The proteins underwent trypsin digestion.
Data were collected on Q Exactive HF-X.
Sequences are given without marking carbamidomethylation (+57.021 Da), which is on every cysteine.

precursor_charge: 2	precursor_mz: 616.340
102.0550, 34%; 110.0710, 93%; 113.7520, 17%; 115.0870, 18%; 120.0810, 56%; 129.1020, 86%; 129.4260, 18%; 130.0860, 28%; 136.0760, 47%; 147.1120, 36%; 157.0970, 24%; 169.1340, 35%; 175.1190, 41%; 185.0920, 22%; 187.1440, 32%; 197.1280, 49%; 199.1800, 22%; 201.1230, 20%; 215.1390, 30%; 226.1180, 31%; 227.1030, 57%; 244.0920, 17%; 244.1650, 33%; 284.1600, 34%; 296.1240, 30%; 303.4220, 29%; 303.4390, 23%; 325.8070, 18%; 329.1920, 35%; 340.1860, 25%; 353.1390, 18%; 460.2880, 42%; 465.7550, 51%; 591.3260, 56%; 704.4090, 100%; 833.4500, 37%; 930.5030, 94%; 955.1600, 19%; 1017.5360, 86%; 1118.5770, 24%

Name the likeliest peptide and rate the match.
LTSPELMALTR - 99%

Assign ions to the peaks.
imm. E: 102.0550
int SP-CO: 157.0970
y1+: 175.1190
int SP: 185.0920
a2+: 187.1440
b2-H2O+: 197.1280
b2+: 215.1390
int PE: 227.1030
b3-H2O+: 284.1600
int PEL: 340.1860
y4+: 460.2880
y8++: 465.7550
y5+: 591.3260
y6+: 704.4090
y7+: 833.4500
y8+: 930.5030
y9+: 1017.5360
y10+: 1118.5770

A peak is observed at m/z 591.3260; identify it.
For m/z 591.3260, the assignment is y5+: the last 5 residues (MALTR), charge 1+.

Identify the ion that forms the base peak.
Assignment for m/z 704.4090: y6+, i.e. the last 6 residues (LMALTR), charge 1+.

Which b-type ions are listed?
b2.